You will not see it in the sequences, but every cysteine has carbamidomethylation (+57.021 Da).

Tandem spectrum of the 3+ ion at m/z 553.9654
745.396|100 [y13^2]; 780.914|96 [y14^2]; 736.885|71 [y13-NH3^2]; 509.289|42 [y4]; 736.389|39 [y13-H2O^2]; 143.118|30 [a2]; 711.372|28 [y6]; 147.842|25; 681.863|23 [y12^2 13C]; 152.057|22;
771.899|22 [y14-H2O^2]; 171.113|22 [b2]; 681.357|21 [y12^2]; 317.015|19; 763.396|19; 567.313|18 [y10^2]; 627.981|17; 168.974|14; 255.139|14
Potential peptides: {"VAQEVHTALTTPQHK": "90%"}
Modifications: none; Monoisotopic mass: 1658.8740 Da; Mass error: +0.2 ppm; Bonds covered: 6 of 14; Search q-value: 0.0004; Protein match: Serine proteasec (FEAC_10990, A0A0D8FY13); Species: Ferrimicrobium acidiphilum; Observed mass: 1658.874 Da; Termini: one end was not made by the enzyme; Stretches of unproven order: E4-V5, H6-L9, P12-K15

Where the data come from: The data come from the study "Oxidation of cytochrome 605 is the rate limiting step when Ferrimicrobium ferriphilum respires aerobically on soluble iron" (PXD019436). Sample origin: Ferrimicrobium acidiphilum DSM 19497. Sample details: strain: DSM 19497; material: cells. Digestion protease: trypsin. MS2 spectra: HCD, acquired on Orbitrap Fusion.